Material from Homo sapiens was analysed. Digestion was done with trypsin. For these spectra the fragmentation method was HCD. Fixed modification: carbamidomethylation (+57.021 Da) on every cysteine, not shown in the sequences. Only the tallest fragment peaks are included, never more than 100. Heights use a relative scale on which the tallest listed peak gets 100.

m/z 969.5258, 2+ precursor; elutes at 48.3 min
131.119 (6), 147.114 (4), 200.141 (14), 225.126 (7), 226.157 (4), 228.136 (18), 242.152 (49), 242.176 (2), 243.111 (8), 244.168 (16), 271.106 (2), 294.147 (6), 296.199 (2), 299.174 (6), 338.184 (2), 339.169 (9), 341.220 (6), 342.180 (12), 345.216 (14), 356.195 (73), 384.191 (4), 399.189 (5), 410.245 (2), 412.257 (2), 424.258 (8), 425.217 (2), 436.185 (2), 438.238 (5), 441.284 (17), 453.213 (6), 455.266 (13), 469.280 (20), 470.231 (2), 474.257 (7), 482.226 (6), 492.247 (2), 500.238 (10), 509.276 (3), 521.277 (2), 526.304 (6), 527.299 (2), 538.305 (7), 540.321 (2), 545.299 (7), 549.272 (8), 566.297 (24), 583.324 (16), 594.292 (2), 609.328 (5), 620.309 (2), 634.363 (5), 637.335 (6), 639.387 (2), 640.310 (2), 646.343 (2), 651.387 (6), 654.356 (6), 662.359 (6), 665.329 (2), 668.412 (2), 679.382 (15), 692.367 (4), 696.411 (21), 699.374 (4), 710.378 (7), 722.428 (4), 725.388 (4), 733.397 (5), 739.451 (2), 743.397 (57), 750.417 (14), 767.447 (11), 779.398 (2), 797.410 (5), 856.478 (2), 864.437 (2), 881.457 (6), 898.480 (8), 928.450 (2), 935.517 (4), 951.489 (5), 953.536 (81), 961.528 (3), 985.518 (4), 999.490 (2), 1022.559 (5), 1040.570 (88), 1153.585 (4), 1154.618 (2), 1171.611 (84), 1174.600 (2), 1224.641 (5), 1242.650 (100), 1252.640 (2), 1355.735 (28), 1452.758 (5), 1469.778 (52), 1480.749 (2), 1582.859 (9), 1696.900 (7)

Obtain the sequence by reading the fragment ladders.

Neutral precursor mass: 1937.037 Da, from m/z 969.5258 at charge 2+.

y series, read from the C-terminus, starting from water plus a proton (19.018):
y1 147.114: +128.096 = K
y2 244.168: +97.054 = P
y3 345.216: +101.048 = T
y4 474.257: +129.041 = E
y5 545.299: +71.042 = A
y6 646.343: +101.044 = T
y7 743.397: +97.054 = P
y8 856.478: +113.081 = L/I
y9 953.536: +97.058 = P
y10 1040.570: +87.034 = S
y11 1171.611: +131.041 = M
y12 1242.650: +71.039 = A
y13 1355.735: +113.085 = L/I
y14 1469.778: +114.043 = N
y15 1582.859: +113.081 = L/I
y16 1696.900: +114.041 = N
End of the y ladder to MH+: 241.14 = a gap that could be L/I + Q

b series, read from the N-terminus, starting from a proton (1.007):
b2 242.152: +241.145 = a gap that could be L/I + Q
b3 356.195: +114.043 = N
b4 469.280: +113.085 = L/I
b5 583.324: +114.044 = N
b6 696.411: +113.087 = L/I
b7 767.447: +71.036 = A
b8 898.480: +131.033 = M
b9 985.518: +87.038 = S

Result: [241.145 Da]NLNLAMSPLPTAETPK, incomplete where a mass is shown. I and L are not distinguished.

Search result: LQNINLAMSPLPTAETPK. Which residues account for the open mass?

LQ accounts for the 241.145 gap (calc. 241.143).
Peptide mass: 1937.029 Da (calculated).

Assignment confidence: almost certain
Peak annotations:
ion	m/z
y(1)	147.114
y(2)	244.168
y(3)	345.216
y(4)	474.257
y(5)	545.299
y(6)	646.343
y(7)	743.397
y(8)	856.478
y(9)	953.536
y(10)	1040.570
y(11)	1171.611
y(12)	1242.650
y(13)	1355.735
y(14)	1469.778
y(15)	1582.859
y(16)	1696.900
b(2)	242.152
b(3)	356.195
b(4)	469.280
b(5)	583.324
b(6)	696.411
b(7)	767.447
b(8)	898.480
b(9)	985.518
y(2)-H2O	226.157
y(7)-H2O	725.388
y(9)-H2O	935.517
y(10)-H2O	1022.559
y(12)-H2O	1224.641
y(14)-NH3	1452.758
b(2)-NH3	225.126
b(3)-H2O	338.184
b(3)-NH3	339.169
b(5)-NH3	566.297
b(6)-NH3	679.382
b(7)-NH3	750.417
b(8)-NH3	881.457
a(4)	441.284
a(6)	668.412
a(7)	739.451
int. NI-CO	200.141
int. NI	228.136
int. QN	243.111
int. NLA	299.174
int. INL	341.220
int. NIN	342.180
int. PTAE	399.189
int. INLA	412.257
int. NINL	455.266
int. PTAET	500.238
int. PLPTAE	609.328